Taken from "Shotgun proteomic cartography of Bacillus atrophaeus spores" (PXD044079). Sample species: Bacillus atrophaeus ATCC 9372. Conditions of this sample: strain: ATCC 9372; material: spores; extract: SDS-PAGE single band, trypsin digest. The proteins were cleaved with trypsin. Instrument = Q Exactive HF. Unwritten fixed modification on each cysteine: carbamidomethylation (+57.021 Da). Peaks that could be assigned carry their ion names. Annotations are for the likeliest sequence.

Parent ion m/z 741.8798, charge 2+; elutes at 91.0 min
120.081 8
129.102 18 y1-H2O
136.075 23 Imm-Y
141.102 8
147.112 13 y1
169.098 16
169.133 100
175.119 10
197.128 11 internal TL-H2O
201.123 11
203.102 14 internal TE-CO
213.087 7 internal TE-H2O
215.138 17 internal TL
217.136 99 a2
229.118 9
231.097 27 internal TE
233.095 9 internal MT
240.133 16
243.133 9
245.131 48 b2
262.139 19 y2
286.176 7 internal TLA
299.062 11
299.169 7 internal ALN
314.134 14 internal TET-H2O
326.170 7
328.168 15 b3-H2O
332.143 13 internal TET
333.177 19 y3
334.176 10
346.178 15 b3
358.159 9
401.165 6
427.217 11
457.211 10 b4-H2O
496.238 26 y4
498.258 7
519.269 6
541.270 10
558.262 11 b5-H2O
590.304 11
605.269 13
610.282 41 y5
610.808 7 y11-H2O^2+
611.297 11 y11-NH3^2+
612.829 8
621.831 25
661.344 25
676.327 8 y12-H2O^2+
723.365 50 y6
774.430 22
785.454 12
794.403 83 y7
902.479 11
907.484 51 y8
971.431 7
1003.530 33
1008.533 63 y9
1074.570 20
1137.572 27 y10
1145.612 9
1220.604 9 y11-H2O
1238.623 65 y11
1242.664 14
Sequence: LMTETLALNYADK [0.99]
Modifications: none
Elemental formula: C65H107N15O22S
Cleavages seen: 11 of 12
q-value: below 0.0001
Protein's organism: Bacillus atrophaeus
Precursor neutral mass: 1481.745 Da